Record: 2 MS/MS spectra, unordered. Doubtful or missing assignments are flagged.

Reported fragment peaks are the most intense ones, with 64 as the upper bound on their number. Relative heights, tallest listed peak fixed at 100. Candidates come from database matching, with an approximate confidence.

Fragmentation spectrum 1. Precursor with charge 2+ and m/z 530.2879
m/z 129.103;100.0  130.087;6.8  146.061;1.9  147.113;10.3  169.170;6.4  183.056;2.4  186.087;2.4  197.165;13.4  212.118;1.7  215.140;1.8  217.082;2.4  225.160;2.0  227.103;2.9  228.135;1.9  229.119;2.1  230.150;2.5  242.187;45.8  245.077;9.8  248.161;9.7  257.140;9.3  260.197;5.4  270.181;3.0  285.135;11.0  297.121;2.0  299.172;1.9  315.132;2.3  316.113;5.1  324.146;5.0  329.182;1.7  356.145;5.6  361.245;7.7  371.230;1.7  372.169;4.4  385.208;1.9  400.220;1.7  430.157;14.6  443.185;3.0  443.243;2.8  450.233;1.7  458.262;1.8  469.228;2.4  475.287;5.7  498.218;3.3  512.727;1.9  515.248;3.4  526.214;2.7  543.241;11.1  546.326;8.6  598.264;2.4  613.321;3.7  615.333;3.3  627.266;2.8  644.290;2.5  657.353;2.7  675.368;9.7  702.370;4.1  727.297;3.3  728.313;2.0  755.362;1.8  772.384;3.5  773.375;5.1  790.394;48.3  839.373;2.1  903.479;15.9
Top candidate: [Carbamidomethyl]-VIDEANLTK 0.85; alternatively something unlisted 0.15
Fragment assignments:
147.113	y1
248.161	y2
361.245	y3
475.287	y4
546.326	y5
675.368	y6
790.394	y7
903.479	y8
270.181	b2
385.208	b3
130.087	y1-NH3
230.150	y2-H2O
458.262	y4-NH3
657.353	y6-H2O
329.182	y6-H2O++
772.384	y7-H2O
773.375	y7-NH3
129.103	a1
242.187	a2
186.087	internal-AN
215.140	internal-LT
217.082	internal-DE-CO
228.135	internal-NL
229.119	internal-ID
245.077	internal-DE
297.121	internal-EAN-H2O
299.172	internal-ANL
315.132	internal-EAN
316.113	internal-DEA
400.220	internal-ANLT
430.157	internal-DEAN

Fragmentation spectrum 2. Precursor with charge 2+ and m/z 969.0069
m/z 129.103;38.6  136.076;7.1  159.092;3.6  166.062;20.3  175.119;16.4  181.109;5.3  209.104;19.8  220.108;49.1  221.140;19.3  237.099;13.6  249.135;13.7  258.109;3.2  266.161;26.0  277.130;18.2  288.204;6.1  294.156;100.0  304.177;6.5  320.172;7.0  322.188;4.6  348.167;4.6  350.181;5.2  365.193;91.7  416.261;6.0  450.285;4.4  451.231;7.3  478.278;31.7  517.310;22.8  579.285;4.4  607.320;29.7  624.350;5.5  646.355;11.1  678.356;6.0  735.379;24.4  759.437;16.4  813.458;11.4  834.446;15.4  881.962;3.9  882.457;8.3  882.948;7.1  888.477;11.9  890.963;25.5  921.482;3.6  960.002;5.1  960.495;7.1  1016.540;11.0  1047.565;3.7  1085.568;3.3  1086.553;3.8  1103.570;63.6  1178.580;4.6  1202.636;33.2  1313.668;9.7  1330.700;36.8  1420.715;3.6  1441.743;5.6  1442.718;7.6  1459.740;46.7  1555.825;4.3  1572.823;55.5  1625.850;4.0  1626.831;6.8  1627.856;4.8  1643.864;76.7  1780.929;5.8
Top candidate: [Carbamidomethyl]-VHALEQVSQELETQLR 0.80; alternatively something unlisted 0.20
Fragment assignments:
175.119	y1
288.204	y2
416.261	y3
517.310	y4
646.355	y5
759.437	y6
888.477	y7
1016.540	y8
1103.570	y9
1202.636	y10
1330.700	y11
1459.740	y12
1572.823	y13
1643.864	y14
1780.929	y15
890.963	y15++
294.156	b2
365.193	b3
478.278	b4
607.320	b5
735.379	b6
834.446	b7
921.482	b8
1178.580	b10
1420.715	b12
1085.568	y9-H2O
1086.553	y9-NH3
1313.668	y11-NH3
1441.743	y12-H2O
1442.718	y12-NH3
1625.850	y14-H2O
1626.831	y14-NH3
882.457	y15-NH3++
129.103	a1
266.161	a2
450.285	a4
960.002	parent-H2O++
960.495	parent-NH3++
181.109	internal-HA-CO
209.104	internal-HA
258.109	internal-EQ
322.188	internal-HAL
451.231	internal-HALE

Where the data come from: Sample source (organism): Homo sapiens. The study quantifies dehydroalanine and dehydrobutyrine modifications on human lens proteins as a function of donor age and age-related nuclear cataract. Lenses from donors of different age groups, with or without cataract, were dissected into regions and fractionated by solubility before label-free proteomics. For digestion, trypsin was used. Instrument: Q Exactive; fragmentation: HCD.